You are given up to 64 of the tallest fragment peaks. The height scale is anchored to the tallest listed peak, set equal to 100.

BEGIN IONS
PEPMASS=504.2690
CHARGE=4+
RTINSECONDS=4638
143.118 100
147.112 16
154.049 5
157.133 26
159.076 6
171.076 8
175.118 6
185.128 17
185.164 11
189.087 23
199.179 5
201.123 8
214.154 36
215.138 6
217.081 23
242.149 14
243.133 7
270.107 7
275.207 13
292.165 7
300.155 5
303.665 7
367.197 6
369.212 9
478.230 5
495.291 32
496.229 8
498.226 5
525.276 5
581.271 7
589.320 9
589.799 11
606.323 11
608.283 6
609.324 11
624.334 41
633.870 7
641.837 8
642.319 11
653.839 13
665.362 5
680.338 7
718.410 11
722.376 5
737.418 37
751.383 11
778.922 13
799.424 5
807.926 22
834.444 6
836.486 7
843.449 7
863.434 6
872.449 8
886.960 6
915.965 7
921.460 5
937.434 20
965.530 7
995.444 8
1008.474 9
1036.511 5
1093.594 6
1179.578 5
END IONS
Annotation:
143.12  a1
147.11  y1
159.08  int(AS)
189.09  int(SE-CO)
214.15  a2
215.14  int(EL-CO)
217.08  int(SE)
242.15  b2
243.13  int(EL)
275.21  y2
292.17  int(YK)
300.16  int(LEG)
303.67  y5-H2O 2+
369.21  y6 2+
478.23  int(EGYK)
495.29  y4
525.28  b9 2+
589.80  b10 2+
606.32  y5-H2O
624.33  y5
665.36  y11 2+
722.38  y12 2+
737.42  y6
751.38  b13-H2O 2+
778.92  y13 2+
834.44  y14-H2O 2+
836.49  y7
843.45  y14 2+
886.96  y15 2+
965.53  y8
1093.59  y9
Shortlist:
- (cam)-LASELNHVQEVLEGYKK - weak
- LASE(cam)LNHVQEVLEGYKK - very weak
Same sequence; the site is what is uncertain.
Observed mass: 2013.047 Da

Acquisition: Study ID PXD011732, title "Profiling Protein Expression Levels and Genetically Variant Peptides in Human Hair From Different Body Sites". Source species: Homo sapiens. The digest was prepared with trypsin. Fragmentation: HCD; instrument: Q Exactive.